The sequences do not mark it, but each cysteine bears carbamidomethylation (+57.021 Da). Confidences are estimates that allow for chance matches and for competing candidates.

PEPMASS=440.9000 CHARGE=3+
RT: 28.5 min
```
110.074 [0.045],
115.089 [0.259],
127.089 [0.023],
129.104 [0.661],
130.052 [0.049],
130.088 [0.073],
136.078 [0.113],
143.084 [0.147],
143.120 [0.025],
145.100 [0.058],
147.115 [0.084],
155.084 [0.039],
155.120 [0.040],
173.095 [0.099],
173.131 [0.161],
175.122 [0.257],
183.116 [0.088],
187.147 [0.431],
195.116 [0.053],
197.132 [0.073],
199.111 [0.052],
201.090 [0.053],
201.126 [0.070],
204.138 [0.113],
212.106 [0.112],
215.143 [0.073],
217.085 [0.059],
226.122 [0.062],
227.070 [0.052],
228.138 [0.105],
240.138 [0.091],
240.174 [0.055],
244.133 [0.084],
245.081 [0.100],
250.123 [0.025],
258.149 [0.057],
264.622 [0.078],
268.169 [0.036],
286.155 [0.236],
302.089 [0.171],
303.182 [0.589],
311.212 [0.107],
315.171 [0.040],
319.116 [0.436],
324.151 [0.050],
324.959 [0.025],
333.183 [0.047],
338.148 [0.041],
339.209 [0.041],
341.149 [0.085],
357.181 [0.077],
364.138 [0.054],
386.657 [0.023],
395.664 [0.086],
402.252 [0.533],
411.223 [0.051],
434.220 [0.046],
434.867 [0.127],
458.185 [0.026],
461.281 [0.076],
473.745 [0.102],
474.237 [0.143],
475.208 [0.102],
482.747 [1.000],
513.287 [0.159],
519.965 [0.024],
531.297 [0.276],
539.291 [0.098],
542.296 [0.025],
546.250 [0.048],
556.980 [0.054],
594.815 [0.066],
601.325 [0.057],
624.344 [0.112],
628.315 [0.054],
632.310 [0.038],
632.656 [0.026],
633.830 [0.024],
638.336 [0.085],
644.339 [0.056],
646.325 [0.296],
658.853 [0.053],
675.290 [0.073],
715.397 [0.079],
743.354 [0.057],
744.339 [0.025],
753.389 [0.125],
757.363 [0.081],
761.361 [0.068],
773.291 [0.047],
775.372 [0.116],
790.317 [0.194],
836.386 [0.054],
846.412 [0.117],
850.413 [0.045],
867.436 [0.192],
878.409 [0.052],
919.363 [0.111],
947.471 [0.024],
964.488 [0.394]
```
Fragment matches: 147.115 = y1 | 204.138 = y2 | 333.183 = y3 | 461.281 = y4 | 624.344 = y5 | 753.389 = y6 | 867.436 = y7 | 434.220 = y7²⁺ | 964.488 = y8 | 482.747 = y8²⁺ | 539.291 = y9²⁺ | 143.084 = b2 | 244.133 = b3 | 129.104 = y1-H2O | 130.088 = y1-NH3 | 315.171 = y3-H2O | 850.413 = y7-NH3 | 473.745 = y8-H2O²⁺ | 474.237 = y8-NH3²⁺ | 226.122 = b3-H2O | 339.209 = b4-H2O | 115.089 = a2 | 341.149 = int(PNE) | 632.310 = int(PNEYK) | 761.361 = int(PNEYKE) | 136.078 = imm. Y
Possible peptides:
#1 AATLPNEYKEGK | 99%
Modifications: none
Chemical formula: C58H93N15O20
Precursor mass error: +4.6 ppm
Intensity explained: 36%
Bond coverage: 10 of 11
Protein's organism: Homo sapiens
Observed mass: 1319.678 Da
Order taken from the database: none

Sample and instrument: The sample comes from Homo sapiens. Protease: trypsin. Ions fragmented via HCD.